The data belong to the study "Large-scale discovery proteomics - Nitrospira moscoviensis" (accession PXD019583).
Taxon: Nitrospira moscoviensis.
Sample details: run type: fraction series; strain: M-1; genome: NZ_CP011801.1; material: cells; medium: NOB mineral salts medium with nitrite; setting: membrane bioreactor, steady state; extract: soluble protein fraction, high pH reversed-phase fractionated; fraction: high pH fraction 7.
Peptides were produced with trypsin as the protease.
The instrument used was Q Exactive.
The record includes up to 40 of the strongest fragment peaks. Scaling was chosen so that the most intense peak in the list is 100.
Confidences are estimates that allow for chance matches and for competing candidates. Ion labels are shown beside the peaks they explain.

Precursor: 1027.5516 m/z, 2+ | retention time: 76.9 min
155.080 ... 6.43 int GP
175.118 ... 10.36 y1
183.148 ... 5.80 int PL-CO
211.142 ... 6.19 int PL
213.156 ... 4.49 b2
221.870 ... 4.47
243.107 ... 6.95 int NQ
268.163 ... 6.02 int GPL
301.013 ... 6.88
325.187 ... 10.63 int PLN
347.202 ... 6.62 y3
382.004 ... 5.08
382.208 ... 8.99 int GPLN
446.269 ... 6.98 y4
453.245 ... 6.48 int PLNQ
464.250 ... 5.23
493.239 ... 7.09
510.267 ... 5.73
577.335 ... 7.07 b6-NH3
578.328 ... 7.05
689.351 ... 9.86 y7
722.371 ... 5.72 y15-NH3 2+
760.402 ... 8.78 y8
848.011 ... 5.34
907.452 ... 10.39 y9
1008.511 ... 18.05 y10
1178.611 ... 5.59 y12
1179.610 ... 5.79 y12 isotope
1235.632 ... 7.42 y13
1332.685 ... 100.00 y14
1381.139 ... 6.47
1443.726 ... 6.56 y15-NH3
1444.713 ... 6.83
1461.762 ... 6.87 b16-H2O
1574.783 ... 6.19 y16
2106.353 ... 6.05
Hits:
  LVGPLNQPGGITFAGGEVTAR (very strong, 99%)
Modifications: none
Molecular formula: C91H148N26O28
Calculated monoisotopic mass: 2053.0956 Da
Explained intensity: 81%
Bond coverage: 12 of 20
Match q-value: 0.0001
Source protein: YhdP central domain-containing protein (NITMOv2_3250, A0A0K2GFA7)
Order not fixed by the main ion series: L1-V2, G3-L5, N6-Q7, G10-I11, G15-E17, T19-A20